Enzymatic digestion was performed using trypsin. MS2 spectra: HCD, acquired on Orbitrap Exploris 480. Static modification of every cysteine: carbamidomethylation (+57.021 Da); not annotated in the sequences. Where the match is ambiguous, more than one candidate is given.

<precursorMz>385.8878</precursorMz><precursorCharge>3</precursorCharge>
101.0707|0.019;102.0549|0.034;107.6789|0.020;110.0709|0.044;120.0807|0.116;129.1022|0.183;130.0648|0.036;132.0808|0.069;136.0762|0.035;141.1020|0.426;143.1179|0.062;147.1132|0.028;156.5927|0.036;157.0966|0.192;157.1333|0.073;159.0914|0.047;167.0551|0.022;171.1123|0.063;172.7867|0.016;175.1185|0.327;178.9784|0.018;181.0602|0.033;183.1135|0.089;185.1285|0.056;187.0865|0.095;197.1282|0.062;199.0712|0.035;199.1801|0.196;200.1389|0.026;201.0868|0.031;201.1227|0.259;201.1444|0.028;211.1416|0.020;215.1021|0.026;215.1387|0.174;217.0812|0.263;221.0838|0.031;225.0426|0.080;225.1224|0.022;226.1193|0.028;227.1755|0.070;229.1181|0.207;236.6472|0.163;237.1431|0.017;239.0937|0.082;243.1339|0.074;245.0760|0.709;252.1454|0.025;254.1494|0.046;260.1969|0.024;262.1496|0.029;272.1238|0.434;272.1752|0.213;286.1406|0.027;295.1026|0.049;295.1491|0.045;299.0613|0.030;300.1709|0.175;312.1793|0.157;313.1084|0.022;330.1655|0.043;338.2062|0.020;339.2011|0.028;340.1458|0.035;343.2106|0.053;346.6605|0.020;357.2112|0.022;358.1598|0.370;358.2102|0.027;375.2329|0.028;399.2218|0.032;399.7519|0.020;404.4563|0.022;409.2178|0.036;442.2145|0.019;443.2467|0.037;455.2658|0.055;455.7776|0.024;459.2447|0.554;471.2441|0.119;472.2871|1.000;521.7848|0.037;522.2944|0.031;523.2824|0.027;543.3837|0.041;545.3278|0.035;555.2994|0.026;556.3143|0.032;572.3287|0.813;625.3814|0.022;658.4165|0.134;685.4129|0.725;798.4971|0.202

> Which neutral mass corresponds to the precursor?
1154.642 Da, which is the difference m/z − 1.00728 multiplied by 3.

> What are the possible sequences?
1. IDEIILFHR	confident

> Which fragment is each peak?
102.0549 immonium E, 110.0709 immonium H, 120.0807 immonium F, 156.5927 y2++, 175.1185 y1, 201.1227 a2, 229.1181 b2, 295.1491 y2-NH3, 312.1793 y2, 330.1655 a3, 340.1458 b3-H2O, 343.2106 y5++, 358.1598 b3, 399.7519 y6++, 442.2145 y3-NH3, 443.2467 a4, 455.2658 y7-H2O++, 459.2447 y3, 471.2441 b4, 521.7848 y8++, 555.2994 y4-NH3, 572.3287 y4, 685.4129 y5, 798.4971 y6